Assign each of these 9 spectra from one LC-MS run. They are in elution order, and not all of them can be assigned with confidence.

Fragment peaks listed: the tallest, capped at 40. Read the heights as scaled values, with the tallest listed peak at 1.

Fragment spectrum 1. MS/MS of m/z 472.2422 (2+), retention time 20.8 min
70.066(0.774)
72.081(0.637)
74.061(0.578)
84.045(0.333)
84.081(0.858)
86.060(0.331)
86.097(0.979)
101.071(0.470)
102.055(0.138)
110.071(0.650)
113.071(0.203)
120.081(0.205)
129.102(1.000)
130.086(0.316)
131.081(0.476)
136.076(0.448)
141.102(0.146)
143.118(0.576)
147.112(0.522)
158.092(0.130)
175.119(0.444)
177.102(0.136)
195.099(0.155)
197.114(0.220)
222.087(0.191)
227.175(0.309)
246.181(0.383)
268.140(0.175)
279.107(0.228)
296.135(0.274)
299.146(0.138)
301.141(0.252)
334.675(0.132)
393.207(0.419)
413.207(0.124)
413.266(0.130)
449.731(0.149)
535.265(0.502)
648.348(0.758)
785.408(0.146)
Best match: [+57.0215]-THIC[+57.0215]VTR (moderate, 70%)
Peak labels: 86.097 is immonium L/I, 648.348 is y5, 110.071 is immonium H, 72.081 is immonium V, 74.061 is immonium T, 535.265 is y4, 131.081 is a1, 175.119 is y1, 393.207 is y6(2+), 296.135 is b2, 785.408 is y6, 158.092 is y1-NH3

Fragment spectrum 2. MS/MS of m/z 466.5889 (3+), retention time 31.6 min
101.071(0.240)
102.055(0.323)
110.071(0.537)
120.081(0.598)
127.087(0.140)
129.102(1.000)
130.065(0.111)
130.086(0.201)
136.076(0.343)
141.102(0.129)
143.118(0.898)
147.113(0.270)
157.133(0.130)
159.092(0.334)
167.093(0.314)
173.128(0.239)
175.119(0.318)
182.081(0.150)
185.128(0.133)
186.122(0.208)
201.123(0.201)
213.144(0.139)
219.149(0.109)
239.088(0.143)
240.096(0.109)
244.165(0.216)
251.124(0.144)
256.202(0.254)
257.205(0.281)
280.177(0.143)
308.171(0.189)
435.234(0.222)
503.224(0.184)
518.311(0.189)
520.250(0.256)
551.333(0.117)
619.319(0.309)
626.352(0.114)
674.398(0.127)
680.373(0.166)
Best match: [+57.0215]-HPDLVVEVAHPK (low, 60%); H[+57.0215]PDLVVEVAHPK (very low, 10%)
Peak labels (top candidate): 129.102 is y1-H2O, 110.071 is immonium H, 102.055 is immonium E, 167.093 is a1, 619.319 is b5, 147.113 is y1, 520.250 is b4, 435.234 is y4-NH3, 244.165 is y2, 130.086 is y1-NH3, 308.171 is internal VAH, 680.373 is y6, 551.333 is y5

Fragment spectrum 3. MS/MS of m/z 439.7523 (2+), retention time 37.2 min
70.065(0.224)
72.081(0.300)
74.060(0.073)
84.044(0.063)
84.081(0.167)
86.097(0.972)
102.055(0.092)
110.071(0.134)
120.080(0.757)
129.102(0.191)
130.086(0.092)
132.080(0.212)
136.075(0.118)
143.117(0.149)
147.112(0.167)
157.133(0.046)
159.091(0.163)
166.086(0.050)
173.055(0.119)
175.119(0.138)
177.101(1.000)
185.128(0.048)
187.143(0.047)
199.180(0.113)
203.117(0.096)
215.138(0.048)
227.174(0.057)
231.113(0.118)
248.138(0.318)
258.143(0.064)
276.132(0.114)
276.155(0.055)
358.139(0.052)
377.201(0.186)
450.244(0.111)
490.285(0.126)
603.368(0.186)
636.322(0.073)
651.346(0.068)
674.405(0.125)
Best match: [+57.0215]-FAILTEK (high, 85%)
Backbone bonds with an ion: 6 of 6
Peak labels: 177.101 is a1, 86.097 is immonium L/I, 120.080 is immonium F, 248.138 is a2, 129.102 is y1-H2O, 377.201 is y3, 603.368 is y5, 147.112 is y1, 84.081 is immonium K-NH3, 490.285 is y4, 674.405 is y6, 276.132 is b2, 199.180 is internal IL-CO, 102.055 is immonium E, 130.086 is y1-NH3, 74.060 is immonium T, 258.143 is y2-H2O, 84.044 is immonium E-H2O, 227.174 is internal IL, 276.155 is y2, 185.128 is internal AI, 215.138 is internal LT, 187.143 is internal LT-CO, 157.133 is internal AI-CO

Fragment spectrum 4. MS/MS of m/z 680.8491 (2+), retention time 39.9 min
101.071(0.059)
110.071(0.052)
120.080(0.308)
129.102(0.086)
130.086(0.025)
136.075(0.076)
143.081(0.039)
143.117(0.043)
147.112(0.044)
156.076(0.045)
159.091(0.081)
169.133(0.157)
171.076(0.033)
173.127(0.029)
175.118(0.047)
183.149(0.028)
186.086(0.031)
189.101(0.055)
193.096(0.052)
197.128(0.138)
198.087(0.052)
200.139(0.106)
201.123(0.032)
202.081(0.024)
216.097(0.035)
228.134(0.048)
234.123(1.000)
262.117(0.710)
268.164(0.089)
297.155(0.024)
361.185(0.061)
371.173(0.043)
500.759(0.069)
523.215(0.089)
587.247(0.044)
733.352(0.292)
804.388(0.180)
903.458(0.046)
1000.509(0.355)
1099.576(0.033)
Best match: [+57.0215]-GFVPVAPIC[+57.0215]TDK (moderate, 65%)
Peak labels: 234.123 is a2, 262.117 is b2, 1000.509 is y9, 120.080 is immonium F, 733.352 is y6, 804.388 is y7, 169.133 is internal VP-CO, 197.128 is internal VP, 268.164 is internal PVA, 523.215 is y4, 129.102 is y1-H2O, 500.759 is y9(2+), 361.185 is b3, 903.458 is y8, 587.247 is internal PIC[+57.0215]TD, 147.112 is y1, 371.173 is internal PIC[+57.0215], 130.086 is y1-NH3

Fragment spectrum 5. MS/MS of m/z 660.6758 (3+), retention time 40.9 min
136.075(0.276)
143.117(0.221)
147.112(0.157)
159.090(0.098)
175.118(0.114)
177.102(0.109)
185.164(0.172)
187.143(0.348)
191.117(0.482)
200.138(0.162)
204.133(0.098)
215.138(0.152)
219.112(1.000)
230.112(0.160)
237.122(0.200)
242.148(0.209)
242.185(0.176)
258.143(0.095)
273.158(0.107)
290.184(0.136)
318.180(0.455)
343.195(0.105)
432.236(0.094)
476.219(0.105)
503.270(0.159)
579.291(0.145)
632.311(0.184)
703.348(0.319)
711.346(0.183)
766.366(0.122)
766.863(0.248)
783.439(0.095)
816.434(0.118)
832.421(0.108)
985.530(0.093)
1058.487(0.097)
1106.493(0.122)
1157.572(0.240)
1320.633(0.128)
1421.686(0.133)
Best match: FAVLQTYGDTTH[+57.0215]TLVEK (moderate, 65%)
Peak labels: 219.112 is b2, 191.117 is a2, 318.180 is b3, 187.143 is internal TL-CO, 136.075 is immonium Y, 766.863 is y13-NH3(2+), 1157.572 is y10, 242.148 is internal LQ, 711.346 is y12(2+), 230.112 is internal QT, 147.112 is y1, 215.138 is internal TL, 579.291 is y10(2+), 290.184 is a3, 1421.686 is y12, 1320.633 is y11, 766.366 is y13-H2O(2+), 343.195 is internal LQT, 258.143 is y2-H2O, 783.439 is y6, 985.530 is y8

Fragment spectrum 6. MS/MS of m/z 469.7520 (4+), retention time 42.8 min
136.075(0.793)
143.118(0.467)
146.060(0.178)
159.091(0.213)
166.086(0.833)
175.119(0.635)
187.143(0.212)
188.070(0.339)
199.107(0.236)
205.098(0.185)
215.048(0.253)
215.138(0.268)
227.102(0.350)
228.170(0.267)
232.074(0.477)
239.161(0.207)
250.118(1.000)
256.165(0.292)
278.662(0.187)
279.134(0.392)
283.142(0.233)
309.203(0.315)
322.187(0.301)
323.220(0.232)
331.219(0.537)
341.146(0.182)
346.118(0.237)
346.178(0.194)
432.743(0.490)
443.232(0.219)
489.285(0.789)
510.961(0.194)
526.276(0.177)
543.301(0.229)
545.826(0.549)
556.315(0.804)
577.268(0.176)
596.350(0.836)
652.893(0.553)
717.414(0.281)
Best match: AC[+57.0215]NPELTLIAHLPDRR (very high, 99%)
Backbone bonds with an ion: 11 of 15
Peak labels: 596.350 is y10(2+), 489.285 is y8(2+), 175.119 is y1, 652.893 is y11(2+), 545.826 is y9(2+), 331.219 is y2, 432.743 is y7(2+), 232.074 is b2, 322.187 is internal IAH, 717.414 is y12(2+), 346.118 is b3, 543.301 is y4, 510.961 is y13(3+), 341.146 is internal NPE, 526.276 is y4-NH3

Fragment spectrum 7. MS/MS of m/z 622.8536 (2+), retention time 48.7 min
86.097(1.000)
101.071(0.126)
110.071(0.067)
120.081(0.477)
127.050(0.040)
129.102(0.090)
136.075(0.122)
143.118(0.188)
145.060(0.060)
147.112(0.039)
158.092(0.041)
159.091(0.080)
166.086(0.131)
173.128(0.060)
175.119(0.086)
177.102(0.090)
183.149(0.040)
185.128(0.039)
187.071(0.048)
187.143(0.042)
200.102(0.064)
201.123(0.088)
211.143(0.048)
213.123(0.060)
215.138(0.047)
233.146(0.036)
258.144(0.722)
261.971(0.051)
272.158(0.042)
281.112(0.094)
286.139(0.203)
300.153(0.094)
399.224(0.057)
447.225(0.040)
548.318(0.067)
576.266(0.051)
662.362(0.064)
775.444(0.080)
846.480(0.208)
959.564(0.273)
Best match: [+57.0215]-DIIALNPLYR (moderate, 65%); D[+57.0215]IIALNPLYR (very low, 5%)
Peak labels (top candidate): 86.097 is immonium L/I, 258.144 is a2, 959.564 is y8, 846.480 is y7, 286.139 is b2, 136.075 is immonium Y, 175.119 is y1, 775.444 is y6, 548.318 is y4, 662.362 is y5, 145.060 is a1, 399.224 is b3, 211.143 is internal PL, 158.092 is y1-NH3, 183.149 is internal PL-CO, 185.128 is internal IA

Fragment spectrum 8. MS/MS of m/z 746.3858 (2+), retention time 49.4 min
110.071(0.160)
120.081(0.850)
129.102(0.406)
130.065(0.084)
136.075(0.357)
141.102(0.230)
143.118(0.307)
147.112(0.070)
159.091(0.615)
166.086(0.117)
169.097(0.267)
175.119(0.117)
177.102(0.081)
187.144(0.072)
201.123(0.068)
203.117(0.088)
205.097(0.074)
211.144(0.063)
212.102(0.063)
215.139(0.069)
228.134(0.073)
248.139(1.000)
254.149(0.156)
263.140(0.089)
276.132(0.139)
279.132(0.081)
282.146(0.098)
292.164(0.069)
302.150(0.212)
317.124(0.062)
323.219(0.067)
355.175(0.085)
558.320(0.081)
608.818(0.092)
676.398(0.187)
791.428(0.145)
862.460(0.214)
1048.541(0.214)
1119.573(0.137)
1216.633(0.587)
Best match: [+57.0215]-AFPAWADTSILSR (moderate, 65%)
Peak labels: 248.139 is a2, 120.081 is immonium F, 159.091 is immonium W, 1216.633 is y11, 169.097 is internal PA, 141.102 is internal PA-CO, 1048.541 is y9, 862.460 is y8, 676.398 is y6, 791.428 is y7, 276.132 is b2, 1119.573 is y10, 175.119 is y1, 608.818 is y11(2+), 355.175 is b3-H2O, 558.320 is y5-NH3, 201.123 is internal SI

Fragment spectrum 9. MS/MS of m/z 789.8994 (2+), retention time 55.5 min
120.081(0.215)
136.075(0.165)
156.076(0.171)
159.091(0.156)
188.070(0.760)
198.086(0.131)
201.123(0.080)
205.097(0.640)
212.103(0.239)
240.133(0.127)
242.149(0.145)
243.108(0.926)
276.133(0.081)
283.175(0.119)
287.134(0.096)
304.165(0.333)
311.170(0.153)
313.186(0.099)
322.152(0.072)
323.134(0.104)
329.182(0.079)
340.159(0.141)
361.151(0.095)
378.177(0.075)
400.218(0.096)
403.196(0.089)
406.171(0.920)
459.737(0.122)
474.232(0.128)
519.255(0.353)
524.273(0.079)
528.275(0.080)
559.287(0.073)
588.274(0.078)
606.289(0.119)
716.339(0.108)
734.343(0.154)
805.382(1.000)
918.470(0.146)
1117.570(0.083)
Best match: [+57.0215]-ANYLSQALQAGTVW (moderate, 75%)
Peak labels: 805.382 is b7, 243.108 is b2, 406.171 is b3, 205.097 is y1, 519.255 is b4, 304.165 is y2, 136.075 is immonium Y, 159.091 is immonium W, 734.343 is b6, 311.170 is internal LSQ-H2O, 918.470 is b8, 242.149 is internal LQ, 606.289 is b5, 716.339 is b6-H2O, 313.186 is internal QAL, 400.218 is internal LSQA, 287.134 is internal SQA, 1117.570 is b10, 201.123 is internal LS, 329.182 is internal LSQ, 588.274 is b5-H2O, 378.177 is a3

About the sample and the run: Sample conditions: genotype: wild type; material: liver. Enzymatic digestion was performed using trypsin. Note that fragmentation was by HCD.